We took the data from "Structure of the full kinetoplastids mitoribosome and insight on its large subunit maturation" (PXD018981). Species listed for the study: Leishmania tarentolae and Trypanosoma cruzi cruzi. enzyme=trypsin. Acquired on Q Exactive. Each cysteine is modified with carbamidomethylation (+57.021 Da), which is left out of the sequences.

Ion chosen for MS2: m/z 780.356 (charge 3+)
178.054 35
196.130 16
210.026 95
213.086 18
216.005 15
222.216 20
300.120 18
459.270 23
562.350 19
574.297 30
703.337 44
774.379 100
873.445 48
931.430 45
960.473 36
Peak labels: 459.270 -> y_5 | 574.297 -> y_6 | 703.337 -> y_7 | 774.379 -> y_8 | 873.445 -> y_9 | 931.430 -> b_8 | 960.473 -> y_10
Plausible peptides:
#1 RAECIDSVTESMSVAEDAAAAR (confidence 90%)
Cleavages seen: 7 of 21
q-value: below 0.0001
Organism: Leishmania tarentolae
Neutral mass: 2338.046 Da
Residues the ladder does not order: R1-V8, T9-M12, A18-R22